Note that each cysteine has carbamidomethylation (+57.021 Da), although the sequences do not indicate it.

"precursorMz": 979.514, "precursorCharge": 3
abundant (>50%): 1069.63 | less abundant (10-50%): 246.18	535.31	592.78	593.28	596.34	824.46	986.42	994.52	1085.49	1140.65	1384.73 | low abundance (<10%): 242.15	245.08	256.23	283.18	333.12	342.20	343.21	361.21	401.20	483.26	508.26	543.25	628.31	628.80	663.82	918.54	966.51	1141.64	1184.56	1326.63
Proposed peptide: SMNPLENEAVVAALIDEAPGSLQLLDVK, probability 90%
Formula: C128H214N32O44S; Backbone bonds with an ion: 10 of 27; Order taken from the database: S1-N3, P4-A9, D16-E17, P19-L25, V27-K28
Peak assignments: {"246.18": "y2 +VK", "361.21": "y3 +D", "1069.63": "y10", "535.31": "y10++", "1140.65": "y11 +A", "1384.73": "y13 +DE", "333.12": "b3 +SMN", "986.42": "b9", "1085.49": "b10 +V", "1184.56": "b11 +V", "1326.63": "b13 +AA", "242.15": "int LQ", "245.08": "int DE", "342.20": "int LID", "483.26": "int PGSLQ", "596.34": "int PGSLQL"}

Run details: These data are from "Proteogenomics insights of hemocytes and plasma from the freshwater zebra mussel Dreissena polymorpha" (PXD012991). Sample species: Dreissena polymorpha. Proteolysis was carried out with trypsin. Recorded on Q Exactive.